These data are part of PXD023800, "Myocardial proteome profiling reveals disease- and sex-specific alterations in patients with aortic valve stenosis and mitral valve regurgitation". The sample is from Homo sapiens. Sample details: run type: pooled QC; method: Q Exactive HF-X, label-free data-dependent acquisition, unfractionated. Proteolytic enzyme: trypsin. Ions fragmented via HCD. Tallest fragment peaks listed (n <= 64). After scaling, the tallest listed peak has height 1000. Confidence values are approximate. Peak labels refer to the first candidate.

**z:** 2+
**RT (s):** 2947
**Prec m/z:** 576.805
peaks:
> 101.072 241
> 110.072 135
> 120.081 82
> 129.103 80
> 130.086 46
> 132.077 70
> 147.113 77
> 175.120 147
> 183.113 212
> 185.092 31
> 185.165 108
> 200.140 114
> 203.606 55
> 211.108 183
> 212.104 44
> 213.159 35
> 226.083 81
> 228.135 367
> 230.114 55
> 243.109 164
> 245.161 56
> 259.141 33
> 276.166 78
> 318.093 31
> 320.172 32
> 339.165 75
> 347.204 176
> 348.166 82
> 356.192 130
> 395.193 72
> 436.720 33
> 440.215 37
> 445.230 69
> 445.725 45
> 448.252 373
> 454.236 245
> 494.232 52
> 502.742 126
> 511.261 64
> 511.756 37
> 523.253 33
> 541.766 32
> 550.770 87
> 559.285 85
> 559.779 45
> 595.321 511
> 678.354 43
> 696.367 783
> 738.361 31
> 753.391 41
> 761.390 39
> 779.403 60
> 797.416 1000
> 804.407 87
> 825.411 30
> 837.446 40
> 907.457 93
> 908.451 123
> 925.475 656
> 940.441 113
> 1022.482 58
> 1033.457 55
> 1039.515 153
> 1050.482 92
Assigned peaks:
175.120	y1
276.166	y2
347.204	y3
448.252	y4
595.321	y5
696.367	y6
797.416	y7
925.475	y8
1039.515	y9
228.135	b2
356.192	b3
259.141	y2-NH3
678.354	y6-H2O
779.403	y7-H2O
907.457	y8-H2O
908.451	y8-NH3
454.236	y8-H2O²⁺
1022.482	y9-NH3
511.261	y9-H2O²⁺
211.108	b2-NH3
339.165	b3-NH3
440.215	b4-NH3
200.140	a2
212.104	int QT-H2O
230.114	int QT
243.109	int NQ
101.072	imm(Q)
120.081	imm(F)
Putative peptide: LNQTTFTATR
Confidence in the match: confident
Alternative assignments: none in contention
PTMs: none
Molecular formula: C49H81N15O17
Calculated mass: 1151.5935 Da
Share of listed intensity explained: 72%
Bonds covered: 9 of 9
Organism: Homo sapiens
Precursor neutral mass: 1151.595 Da